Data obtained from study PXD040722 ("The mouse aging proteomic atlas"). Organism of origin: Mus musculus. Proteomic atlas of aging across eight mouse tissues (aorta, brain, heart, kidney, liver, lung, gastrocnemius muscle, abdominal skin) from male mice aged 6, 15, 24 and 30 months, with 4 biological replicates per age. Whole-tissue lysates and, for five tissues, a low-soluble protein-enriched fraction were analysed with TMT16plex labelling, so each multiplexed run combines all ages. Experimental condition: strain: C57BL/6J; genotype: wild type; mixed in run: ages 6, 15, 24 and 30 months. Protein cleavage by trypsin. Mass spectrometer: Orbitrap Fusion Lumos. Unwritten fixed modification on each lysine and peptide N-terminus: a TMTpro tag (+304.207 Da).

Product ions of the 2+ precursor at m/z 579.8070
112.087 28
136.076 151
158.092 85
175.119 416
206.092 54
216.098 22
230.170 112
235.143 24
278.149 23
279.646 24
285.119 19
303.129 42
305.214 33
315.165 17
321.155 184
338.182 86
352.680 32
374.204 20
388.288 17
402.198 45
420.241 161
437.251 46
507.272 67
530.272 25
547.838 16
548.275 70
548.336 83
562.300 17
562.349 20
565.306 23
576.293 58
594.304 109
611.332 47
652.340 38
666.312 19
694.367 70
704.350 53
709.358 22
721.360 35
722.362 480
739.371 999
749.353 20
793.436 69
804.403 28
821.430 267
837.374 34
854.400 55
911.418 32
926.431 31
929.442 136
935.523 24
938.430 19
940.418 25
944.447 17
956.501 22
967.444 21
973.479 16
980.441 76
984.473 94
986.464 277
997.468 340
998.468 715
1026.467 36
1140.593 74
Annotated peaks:
m/z 175.119: y1
m/z 338.182: y2
m/z 437.251: y3
m/z 565.306: y4
m/z 652.340: y5
m/z 739.371: y6
m/z 420.241: b1
m/z 507.272: b2
m/z 594.304: b3
m/z 722.362: b4
m/z 821.430: b5
m/z 158.092: y1-NH3
m/z 321.155: y2-NH3
m/z 721.360: y6-H2O
m/z 576.293: b3-H2O
m/z 704.350: b4-H2O
m/z 804.403: b5-NH3
m/z 694.367: a4
m/z 793.436: a5
m/z 216.098: int SQ
m/z 285.119: int SSQ-H2O
m/z 303.129: int SSQ
m/z 315.165: int SQV
m/z 402.198: int SSQV
m/z 112.087: imm. R-NH3
m/z 136.076: imm. Y
m/z 305.214: tag ion
Likeliest peptide: DSSQVYR
Est. probability: 0.99
Error: -0.6 ppm
Share of listed intensity explained: 57%
Bond coverage: 6 of 6
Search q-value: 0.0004
Observed mass: 1157.599 Da
Order taken from the database: none